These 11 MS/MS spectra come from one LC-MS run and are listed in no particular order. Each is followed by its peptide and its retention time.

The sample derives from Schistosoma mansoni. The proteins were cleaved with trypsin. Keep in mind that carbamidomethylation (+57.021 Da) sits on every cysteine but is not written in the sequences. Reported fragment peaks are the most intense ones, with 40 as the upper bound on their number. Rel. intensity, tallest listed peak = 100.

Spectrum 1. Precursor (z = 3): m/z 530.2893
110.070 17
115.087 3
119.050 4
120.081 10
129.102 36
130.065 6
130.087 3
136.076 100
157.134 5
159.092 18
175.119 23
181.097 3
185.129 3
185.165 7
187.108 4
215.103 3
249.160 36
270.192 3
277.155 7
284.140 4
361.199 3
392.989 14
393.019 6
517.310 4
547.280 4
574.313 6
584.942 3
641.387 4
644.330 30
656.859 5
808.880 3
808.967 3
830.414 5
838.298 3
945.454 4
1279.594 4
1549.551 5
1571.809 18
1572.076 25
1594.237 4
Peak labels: 175.12: y1 +R | 361.20: y2 +W | 547.28: y3 +W | 644.33: y4 +P | 830.41: y5 +W | 656.86: y9++ | 277.16: b2 +YL | 249.16: a2 | 270.19: int(LR) | 284.14: int(WP) | 136.08: Imm-Y | 159.09: Imm-W
Hits:
1. YLVLRNWPWWR (0.99)
Elution time: 71.0 minutes

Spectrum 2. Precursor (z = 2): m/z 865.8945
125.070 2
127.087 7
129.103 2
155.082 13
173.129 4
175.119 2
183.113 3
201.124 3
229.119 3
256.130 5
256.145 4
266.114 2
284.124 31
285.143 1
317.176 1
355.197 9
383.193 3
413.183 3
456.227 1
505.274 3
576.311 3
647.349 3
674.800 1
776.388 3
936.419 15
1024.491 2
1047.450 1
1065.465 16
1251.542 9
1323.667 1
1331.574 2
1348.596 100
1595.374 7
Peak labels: 175.12: y1 +R | 505.27: y5 | 576.31: y6 +A | 647.35: y7 +A | 776.39: y8 +E | 936.42: y9 +C | 1065.47: y10 +E | 1251.54: y11 +W | 1348.60: y12 +P | 674.80: y12++ | 155.08: b2 +GP | 284.12: b3 +E | 383.19: b4 +V | 1047.45: y10-H2O | 1331.57: y12-NH3 | 266.11: b3-H2O | 127.09: a2 | 256.13: a3 | 355.20: a4 | 201.12: int(EV-CO) | 229.12: int(EV) | 413.18: int(PWE)
Hits:
1. GPEVPWECEAASSVGR (0.99)
Elution time: 50.7 minutes

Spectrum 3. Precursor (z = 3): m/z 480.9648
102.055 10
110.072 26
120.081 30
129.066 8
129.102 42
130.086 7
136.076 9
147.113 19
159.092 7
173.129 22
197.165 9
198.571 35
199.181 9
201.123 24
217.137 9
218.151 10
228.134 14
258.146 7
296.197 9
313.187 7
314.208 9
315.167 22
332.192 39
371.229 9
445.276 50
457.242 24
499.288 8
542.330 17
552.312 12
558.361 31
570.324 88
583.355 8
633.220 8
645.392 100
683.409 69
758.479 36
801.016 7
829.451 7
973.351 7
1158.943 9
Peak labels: 147.11: y1 +K | 218.15: y2 +A | 332.19: y3 +N | 445.28: y4 +L | 558.36: y5 +L | 645.39: y6 +S | 758.48: y7 +L | 258.15: b2 +KE | 457.24: b4 +QA | 570.32: b5 +L | 683.41: b6 +I | 129.10: y1-H2O | 130.09: y1-NH3 | 201.12: y2-NH3 | 315.17: y3-NH3 | 371.23: y7-NH3++ | 552.31: b5-H2O | 542.33: a5 | 228.13: int(LN) | 296.20: int(ILS-H2O) | 313.19: int(QAL) | 314.21: int(ILS) | 102.06: Imm-E
Hits:
1. KEQALILSLLNAK (0.99)
Elution time: 60.9 minutes

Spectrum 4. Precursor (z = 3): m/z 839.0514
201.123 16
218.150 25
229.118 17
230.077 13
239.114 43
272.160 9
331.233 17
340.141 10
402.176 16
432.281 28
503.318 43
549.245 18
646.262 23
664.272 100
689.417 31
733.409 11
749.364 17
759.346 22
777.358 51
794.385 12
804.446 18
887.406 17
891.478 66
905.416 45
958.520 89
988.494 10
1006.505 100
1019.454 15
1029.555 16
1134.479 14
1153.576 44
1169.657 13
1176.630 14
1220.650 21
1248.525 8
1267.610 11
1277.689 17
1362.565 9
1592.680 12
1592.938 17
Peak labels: 218.15: y2 +AK | 331.23: y3 +L | 432.28: y4 +T | 503.32: y5 +A | 689.42: y7 +SV | 804.45: y8 +D | 891.48: y9 +S | 1006.51: y10 +D | 1153.58: y11 +F | 1267.61: y12 +N | 239.11: b2 +HT | 402.18: b3 +Y | 549.25: b4 +F | 664.27: b5 +D | 777.36: b6 +L | 905.42: b7 +Q | 1019.45: b8 +N | 1134.48: b9 +D | 1248.53: b10 +N | 1362.57: b11 +N | 201.12: y2-NH3 | 988.49: y10-H2O | 646.26: b5-H2O | 759.35: b6-H2O | 887.41: b7-H2O | 749.36: a6 | 230.08: int(ND) | 272.16: int(VAT)
Hits:
1. HTYFDLQNDNNFDSDSVATLAK (0.99)
Looks chimeric with: VETGIIKPGM(ox)VVTFAPQGLSTEVK/3 at m/z 839.79, with 229.12: b2 | 733.41: y7 | 958.52: y9 | 1029.56: y10 | 1176.63: y11
Elution time: 57.4 minutes

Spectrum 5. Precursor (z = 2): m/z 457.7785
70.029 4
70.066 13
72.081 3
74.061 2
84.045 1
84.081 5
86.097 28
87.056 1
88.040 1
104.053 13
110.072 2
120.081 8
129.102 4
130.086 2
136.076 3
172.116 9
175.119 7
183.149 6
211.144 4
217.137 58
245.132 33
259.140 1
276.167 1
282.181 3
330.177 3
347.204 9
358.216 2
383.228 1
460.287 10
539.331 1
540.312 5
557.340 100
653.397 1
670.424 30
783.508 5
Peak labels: 175.12: y1 +R | 276.17: y2 +T | 347.20: y3 +A | 460.29: y4 +L | 557.34: y5 +P | 670.42: y6 +L | 783.51: y7 +L | 245.13: b2 +ML | 358.22: b3 +L | 259.14: y2-NH3 | 330.18: y3-NH3 | 539.33: y5-H2O | 540.31: y5-NH3 | 653.40: y6-NH3 | 217.14: a2 | 183.15: int(LP-CO) | 211.14: int(LP) | 282.18: int(PLA) | 383.23: int(PLAT) | 70.07: Imm-P | 74.06: Imm-T | 86.10: Imm-L/I | 104.05: Imm-M
Hits:
1. MLLPLATR (0.99)
Elution time: 51.2 minutes

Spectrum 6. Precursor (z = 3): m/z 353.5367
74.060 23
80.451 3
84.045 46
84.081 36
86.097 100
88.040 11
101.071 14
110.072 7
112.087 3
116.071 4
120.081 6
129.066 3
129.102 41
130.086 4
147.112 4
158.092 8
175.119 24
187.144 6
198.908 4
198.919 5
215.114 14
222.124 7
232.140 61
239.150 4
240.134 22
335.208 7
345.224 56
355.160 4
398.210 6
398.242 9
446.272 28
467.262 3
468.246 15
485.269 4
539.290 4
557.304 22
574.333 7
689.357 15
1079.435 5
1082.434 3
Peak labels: 175.12: y1 +R | 232.14: y2 +G | 345.22: y3 +I | 446.27: y4 +T | 574.33: y5 +Q | 689.36: y6 +D | 485.27: b4 | 158.09: y1-NH3 | 215.11: y2-NH3 | 557.30: y5-NH3 | 239.15: b2-H2O | 240.13: b2-NH3 | 120.08: b2-H2O++ | 467.26: b4-H2O | 468.25: b4-NH3 | 101.07: a1 | 74.06: Imm-T | 84.05: Imm-Q-NH3 | 84.08: Imm-K-NH3 | 86.10: Imm-L/I | 88.04: Imm-D | 112.09: Imm-R-NH3
Hits:
1. QKIDQTIGR (0.99)
Elution time: 21.6 minutes

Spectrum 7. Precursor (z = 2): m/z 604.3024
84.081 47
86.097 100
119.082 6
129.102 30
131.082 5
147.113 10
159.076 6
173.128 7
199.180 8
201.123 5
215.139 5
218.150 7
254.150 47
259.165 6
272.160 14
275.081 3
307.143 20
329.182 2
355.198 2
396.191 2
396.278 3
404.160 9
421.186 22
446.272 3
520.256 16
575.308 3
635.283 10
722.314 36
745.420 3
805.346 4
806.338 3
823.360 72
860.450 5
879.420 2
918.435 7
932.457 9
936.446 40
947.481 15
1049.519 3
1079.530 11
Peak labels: 147.11: y1 +K | 307.14: y2 +C | 421.19: y3 +N | 520.26: y4 +V | 635.28: y5 +D | 722.31: y6 +S | 823.36: y7 +T | 936.45: y8 +L | 159.08: b2 +AS | 272.16: b3 +L | 129.10: y1-H2O | 404.16: y3-NH3 | 805.35: y7-H2O | 806.34: y7-NH3 | 918.44: y8-H2O | 254.15: b3-H2O | 131.08: a2 | 173.13: int(SL-CO) | 201.12: int(SL) | 215.14: int(LT) | 275.08: int(NC) | 84.08: Imm-K-NH3 | 86.10: Imm-L/I
Hits:
1. ASLLTSDVNCK (0.99)
Elution time: 34.5 minutes

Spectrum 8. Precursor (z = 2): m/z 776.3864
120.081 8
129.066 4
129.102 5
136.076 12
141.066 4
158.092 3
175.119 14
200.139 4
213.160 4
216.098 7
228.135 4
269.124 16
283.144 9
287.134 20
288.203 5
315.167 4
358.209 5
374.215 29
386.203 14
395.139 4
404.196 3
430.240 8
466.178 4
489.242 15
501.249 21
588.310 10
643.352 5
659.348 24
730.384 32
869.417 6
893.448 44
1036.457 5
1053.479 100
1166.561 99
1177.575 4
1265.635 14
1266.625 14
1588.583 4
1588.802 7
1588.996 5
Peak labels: 175.12: y1 +R | 374.22: y3 +AQ | 489.24: y4 +D | 588.31: y5 +V | 659.35: y6 +A | 730.38: y7 +A | 893.45: y8 +Y | 1053.48: y9 +C | 1166.56: y10 +L | 1265.64: y11 +V | 287.13: b3 +ASQ | 386.20: b4 +V | 158.09: y1-NH3 | 1036.46: y9-NH3 | 141.07: b2-H2O | 269.12: b3-H2O | 358.21: a4 | 200.14: int(QV-CO) | 213.16: int(VL) | 216.10: int(SQ) | 228.14: int(QV) | 315.17: int(SQV) | 395.14: int(CYA) | 466.18: int(CYAA) | 501.25: int(QVLC) | 136.08: Imm-Y
Hits:
1. ASQVLCYAAVDAQR (0.99)
Elution time: 42.8 minutes

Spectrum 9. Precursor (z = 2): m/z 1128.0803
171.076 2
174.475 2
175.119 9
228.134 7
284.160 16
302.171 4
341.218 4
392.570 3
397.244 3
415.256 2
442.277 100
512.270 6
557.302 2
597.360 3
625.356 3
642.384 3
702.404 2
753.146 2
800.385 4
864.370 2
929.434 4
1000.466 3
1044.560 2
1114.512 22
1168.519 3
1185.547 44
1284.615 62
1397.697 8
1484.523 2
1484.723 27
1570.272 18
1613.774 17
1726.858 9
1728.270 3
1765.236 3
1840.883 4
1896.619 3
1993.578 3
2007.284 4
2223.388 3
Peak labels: 175.12: y1 +R | 442.28: y4 +PAV | 557.30: y5 +D | 800.39: y7 +NE | 929.43: y8 +E | 1000.47: y9 +A | 1114.51: y10 +N | 1185.55: y11 +A | 1284.62: y12 +V | 1397.70: y13 +I | 1484.72: y14 +S | 1613.77: y15 +E | 1726.86: y16 +L | 1840.88: y17 +N | 302.17: b3 +STL | 415.26: b4 +L | 642.38: b6 +NL | 1168.52: y11-NH3 | 171.08: b2-H2O | 284.16: b3-H2O | 397.24: b4-H2O | 512.27: b5-NH3 | 625.36: b6-NH3 | 228.13: int(LN) | 341.22: int(LLN)
Hits:
1. STLLNLESIVANAENEDPAVR (0.99)
Elution time: 76.0 minutes

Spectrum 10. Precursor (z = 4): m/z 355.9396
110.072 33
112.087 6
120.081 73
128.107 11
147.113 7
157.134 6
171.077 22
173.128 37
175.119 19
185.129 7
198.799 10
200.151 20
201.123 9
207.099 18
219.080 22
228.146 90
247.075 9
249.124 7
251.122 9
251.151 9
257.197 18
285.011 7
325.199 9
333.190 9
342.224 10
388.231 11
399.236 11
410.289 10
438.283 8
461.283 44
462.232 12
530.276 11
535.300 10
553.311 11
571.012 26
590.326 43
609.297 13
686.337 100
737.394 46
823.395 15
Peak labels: 147.11: y1 +K | 461.28: y4 +GTR | 590.33: y5 +E | 737.39: y6 +F | 228.15: b2 +RA | 325.20: b3 +P | 438.28: b4 +I | 553.31: b5 +D | 535.30: b5-H2O | 200.15: a2 | 410.29: a4 | 219.08: int(DM-CO) | 247.08: int(DM) | 112.09: Imm-R-NH3 | 120.08: Imm-F
Hits:
1. RAPIDMFEGTRK (0.99)
Elution time: 35.1 minutes

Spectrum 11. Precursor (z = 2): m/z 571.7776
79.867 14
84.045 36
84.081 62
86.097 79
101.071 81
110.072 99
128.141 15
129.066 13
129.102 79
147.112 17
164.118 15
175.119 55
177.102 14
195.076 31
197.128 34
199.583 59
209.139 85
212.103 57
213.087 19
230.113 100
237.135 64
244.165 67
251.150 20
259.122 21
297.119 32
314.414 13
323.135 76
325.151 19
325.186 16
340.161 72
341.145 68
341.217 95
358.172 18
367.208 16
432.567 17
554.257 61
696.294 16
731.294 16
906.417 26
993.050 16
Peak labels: 147.11: y1 +K | 244.17: y2 +P | 341.22: y3 +P | 906.42: y8 | 237.14: b2 +HV | 731.29: b6 | 129.10: y1-H2O | 209.14: a2 | 84.05: Imm-E-H2O | 84.08: Imm-K-NH3 | 110.07: Imm-H
Hits:
1. HVYDSEAPPK (0.99)
Elution time: 21.5 minutes